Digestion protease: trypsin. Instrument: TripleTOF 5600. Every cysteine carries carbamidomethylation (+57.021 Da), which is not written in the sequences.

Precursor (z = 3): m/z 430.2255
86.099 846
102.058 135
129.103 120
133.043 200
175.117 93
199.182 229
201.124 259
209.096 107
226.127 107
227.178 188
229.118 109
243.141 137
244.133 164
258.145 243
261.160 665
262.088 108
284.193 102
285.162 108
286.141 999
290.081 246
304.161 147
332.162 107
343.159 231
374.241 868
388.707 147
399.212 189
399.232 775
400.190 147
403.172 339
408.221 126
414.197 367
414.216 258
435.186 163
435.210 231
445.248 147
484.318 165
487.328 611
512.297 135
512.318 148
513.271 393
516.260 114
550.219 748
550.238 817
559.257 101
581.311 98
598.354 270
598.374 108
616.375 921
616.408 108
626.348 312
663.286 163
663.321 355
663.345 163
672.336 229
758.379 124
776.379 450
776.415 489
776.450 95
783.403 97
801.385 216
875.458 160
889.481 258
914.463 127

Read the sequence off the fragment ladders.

The precursor has m/z 430.2255 and charge 3+, which gives a neutral mass of 1287.655 Da.

y series (read from the C-terminus; start 19.018, water plus a proton):
y1 175.117: +156.099 = R
y2 304.161: +129.044 = E
y3 435.210: +131.049 = M
y4 550.238: +115.028 = D
y5 663.321: +113.083 = L/I
y7 875.458: +212.137 = a mass that would fit L/I + V
Mass difference, last y ion to MH+: 413.20 = a gap, left open

The b ions, taken from the N-terminus, build up from a proton (1.007):
b2 229.118: +228.111 = a mass that would fit D + L/I, or E + V, or M + P
b3 343.159: +114.041 = N
b4 414.197: +71.038 = A
b5 513.271: +99.074 = V
b6 626.348: +113.077 = L/I

Reading, N- to C-terminus: [228.111 Da]NAVLLDMER (unresolved stretches are given as masses). Leu and Ile weigh the same, so both are written L.

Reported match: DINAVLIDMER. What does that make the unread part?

228.111: DI, 228.111 by calculation
Calculated mass 1287.649 Da; observed 1287.655 Da.

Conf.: 99%
Peak annotations:
ion	m/z
imm L/I	86.099
y4	550.238
b5	513.271
b4	414.197
y5	663.321
b6	626.348
a6	598.354
a2	201.124
b3	343.159
y3	435.210
y7	875.458
y2	304.161
y6²⁺	388.707
y6-H2O	758.379
b2	229.118
y3-H2O²⁺	209.096
y5²⁺	332.162
y1	175.117